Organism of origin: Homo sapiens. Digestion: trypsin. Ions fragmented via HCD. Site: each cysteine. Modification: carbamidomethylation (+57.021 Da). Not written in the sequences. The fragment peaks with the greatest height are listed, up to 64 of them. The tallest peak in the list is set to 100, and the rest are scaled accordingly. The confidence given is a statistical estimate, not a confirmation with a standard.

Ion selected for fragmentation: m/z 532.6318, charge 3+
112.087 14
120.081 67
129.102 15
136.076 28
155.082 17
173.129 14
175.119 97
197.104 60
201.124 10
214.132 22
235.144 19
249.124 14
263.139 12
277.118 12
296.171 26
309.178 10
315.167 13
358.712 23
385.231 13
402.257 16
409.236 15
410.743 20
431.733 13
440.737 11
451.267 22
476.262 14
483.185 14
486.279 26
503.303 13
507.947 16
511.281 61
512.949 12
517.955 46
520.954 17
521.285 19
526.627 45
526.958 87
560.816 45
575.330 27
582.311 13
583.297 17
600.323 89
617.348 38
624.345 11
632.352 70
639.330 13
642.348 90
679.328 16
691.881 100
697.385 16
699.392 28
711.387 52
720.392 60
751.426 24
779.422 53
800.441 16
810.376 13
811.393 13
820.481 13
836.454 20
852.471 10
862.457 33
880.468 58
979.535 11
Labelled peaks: 112.087 imm. R-NH3, 120.081 imm. F, 136.076 imm. Y, 173.129 internal-TV-CO, 175.119 y1, 197.104 b2-NH3, 201.124 internal-TV, 214.132 b2, 235.144 internal-VY-CO, 249.124 internal-FT, 263.139 internal-VY, 296.171 b3-NH3, 309.178 y5++, 315.167 internal-TVN, 358.712 y6++, 385.231 y3-NH3, 402.257 y3, 409.236 y7++, 431.733 b8-H2O++, 440.737 b8++, 476.262 b4, 486.279 y4-NH3, 503.303 y4, 511.281 y9++, 526.627 p-H2O+++, 526.958 p-NH3+++, 560.816 y10++, 575.330 b5, 600.323 y5-NH3, 617.348 y5, 632.352 b6, 642.348 y11++, 691.881 y12++, 699.392 y6-NH3, 711.387 b13++, 751.426 a7, 779.422 b7, 800.441 y7-NH3, 852.471 a8, 862.457 b8-H2O, 880.468 b8, 979.535 b9
Match: GRVYVGFTVNTARR
Confidence: 99%
Mods: none | Chemical formula: C70H114N24O19 | Precursor mass error: +2.7 ppm | Intensity explained: 78% | From protein: Structure-specific endonuclease subunit SLX1 (SLX1A, Q9BQ83) | Residues: 28-41 | Species: Homo sapiens | Neutral mass: 1594.874 Da